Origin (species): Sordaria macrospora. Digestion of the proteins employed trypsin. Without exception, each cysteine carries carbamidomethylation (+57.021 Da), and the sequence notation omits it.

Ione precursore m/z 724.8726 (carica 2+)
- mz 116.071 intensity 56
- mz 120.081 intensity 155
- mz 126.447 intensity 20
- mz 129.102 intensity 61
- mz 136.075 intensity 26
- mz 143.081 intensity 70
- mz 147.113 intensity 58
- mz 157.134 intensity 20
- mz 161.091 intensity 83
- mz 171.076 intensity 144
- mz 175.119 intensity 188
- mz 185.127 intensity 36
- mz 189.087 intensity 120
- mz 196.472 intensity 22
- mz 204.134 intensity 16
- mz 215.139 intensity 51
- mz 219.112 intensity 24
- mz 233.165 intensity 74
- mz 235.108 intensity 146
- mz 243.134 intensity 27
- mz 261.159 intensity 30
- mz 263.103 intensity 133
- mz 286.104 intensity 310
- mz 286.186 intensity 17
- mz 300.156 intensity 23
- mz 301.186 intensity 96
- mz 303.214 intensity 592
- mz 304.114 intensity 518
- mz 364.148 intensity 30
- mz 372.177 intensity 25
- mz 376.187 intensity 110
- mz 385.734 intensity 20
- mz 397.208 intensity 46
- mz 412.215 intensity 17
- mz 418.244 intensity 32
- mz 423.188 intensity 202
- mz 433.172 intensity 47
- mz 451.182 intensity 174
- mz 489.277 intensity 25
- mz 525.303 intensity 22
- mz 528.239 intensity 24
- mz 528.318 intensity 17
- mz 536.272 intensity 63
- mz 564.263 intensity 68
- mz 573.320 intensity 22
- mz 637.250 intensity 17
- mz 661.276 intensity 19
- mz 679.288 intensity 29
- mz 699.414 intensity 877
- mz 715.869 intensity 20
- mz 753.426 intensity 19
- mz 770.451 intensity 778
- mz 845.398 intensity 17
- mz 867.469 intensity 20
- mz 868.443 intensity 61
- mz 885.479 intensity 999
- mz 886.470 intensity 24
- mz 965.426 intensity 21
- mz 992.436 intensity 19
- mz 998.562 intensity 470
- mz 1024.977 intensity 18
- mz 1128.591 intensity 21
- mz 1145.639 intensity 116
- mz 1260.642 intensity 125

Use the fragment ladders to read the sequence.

The 2+ precursor ion, m/z 724.8726, has neutral mass 1447.731 Da.

y-ion ladder, read starting at the C-terminus, from H2O plus a proton (19.018):
y1 175.119: +156.101 = R
y2 303.214: +128.095 = K
y3 418.244: +115.030 = D
y4 489.277: +71.033 = A
y6 699.414: +210.137 = a gap that may be L/I + P (this step gives no order)
y7 770.451: +71.037 = A
y8 885.479: +115.028 = D
y9 998.562: +113.083 = L/I
y10 1145.639: +147.077 = F
Remainder from the last y ion to MH+: 303.10 = a stretch that the mass alone does not identify

b ladder, starting at 1.007 for a proton, read from the N-terminus:
b2 189.087: +188.080 = a gap that may be G + M, or S + T (this step gives no order)
b3 304.114: +115.027 = D
b4 451.182: +147.068 = F
b5 564.263: +113.081 = L/I
b6 679.288: +115.025 = D

Sequence with mass gaps: (188.080 Da)DFLDA(210.137 Da)ADKR. I and L are not distinguished.

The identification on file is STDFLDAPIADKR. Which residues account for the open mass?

ST accounts for the 188.080 gap (calc. 188.080).
PI accounts for the 210.137 gap (calc. 210.137).
The peptide's calculated mass is 1447.731 Da.

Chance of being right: 99%
Annotated peaks: [(120.081, "imm. F"), (157.134, "internal-IA-CO"), (161.091, "a2"), (171.076, "b2-H2O"), (175.119, "y1"), (185.127, "internal-IA"), (189.087, "b2"), (233.165, "internal-FL-CO"), (235.108, "internal-DF-CO"), (261.159, "internal-FL"), (263.103, "internal-DF"), (286.104, "b3-H2O"), (286.186, "y2-NH3"), (300.156, "internal-LDA"), (303.214, "y2"), (304.114, "b3"), (364.148, "internal-TDF"), (376.187, "internal-DFL"), (397.208, "internal-LDAP"), (418.244, "y3"), (423.188, "a4"), (433.172, "b4-H2O"), (451.182, "b4"), (489.277, "y4"), (525.303, "internal-PIADK"), (536.272, "a5"), (564.263, "b5"), (573.320, "y10(2+)"), (661.276, "b6-H2O"), (679.288, "b6"), (699.414, "y6"), (715.869, "precursor-H2O(2+)"), (753.426, "y7-NH3"), (770.451, "y7"), (867.469, "y8-H2O"), (868.443, "y8-NH3"), (885.479, "y8"), (998.562, "y9"), (1145.639, "y10")]